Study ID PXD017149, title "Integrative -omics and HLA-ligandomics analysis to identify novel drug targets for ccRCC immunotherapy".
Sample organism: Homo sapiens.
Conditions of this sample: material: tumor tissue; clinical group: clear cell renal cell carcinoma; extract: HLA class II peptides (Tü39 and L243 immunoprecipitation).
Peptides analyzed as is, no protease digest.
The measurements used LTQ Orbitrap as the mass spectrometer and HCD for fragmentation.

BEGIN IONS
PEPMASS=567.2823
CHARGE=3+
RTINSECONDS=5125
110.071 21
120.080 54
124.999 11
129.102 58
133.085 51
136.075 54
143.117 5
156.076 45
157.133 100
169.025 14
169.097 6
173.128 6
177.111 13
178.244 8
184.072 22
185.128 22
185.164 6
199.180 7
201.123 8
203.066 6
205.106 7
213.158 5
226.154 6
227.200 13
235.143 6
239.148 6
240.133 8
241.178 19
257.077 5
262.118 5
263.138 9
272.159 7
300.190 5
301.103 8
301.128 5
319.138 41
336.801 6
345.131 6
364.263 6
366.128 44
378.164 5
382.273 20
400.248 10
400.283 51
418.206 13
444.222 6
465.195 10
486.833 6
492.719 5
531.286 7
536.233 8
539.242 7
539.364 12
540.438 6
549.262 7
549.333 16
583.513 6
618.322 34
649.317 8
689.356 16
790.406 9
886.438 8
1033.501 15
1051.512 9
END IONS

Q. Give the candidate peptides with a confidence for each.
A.
1. AISDYVFNTASLVYH: confident

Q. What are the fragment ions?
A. 157.133 (a2), 120.080 (F immonium), 136.075 (Y immonium), 156.076 (y1), 366.128 (internal SDY), 319.138 (y2), 618.322 (y5), 185.128 (b2), 110.071 (H immonium), 689.356 (y6), 1033.501 (y9-H2O), 418.206 (y3), 465.195 (internal SDYV), 790.406 (y7), 263.138 (internal YV), 1051.512 (y9), 886.438 (y8-H2O), 201.123 (internal IS), 649.317 (b6), 531.286 (y4), 272.159 (b3), 203.066 (internal SD), 185.164 (internal LV-CO), 235.143 (internal YV-CO), 173.128 (internal IS-CO), 213.158 (internal LV), 301.128 (y2-H2O), 262.118 (internal FN), 378.164 (internal DYV), 300.190 (internal SLV)

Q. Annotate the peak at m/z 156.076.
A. The peak at m/z 156.076 comes from y1, that is, the last residue (H), charge 1+.

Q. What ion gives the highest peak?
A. m/z 157.133 is labelled a2, which refers to the first 2 residues (AI), charge 1+, minus CO.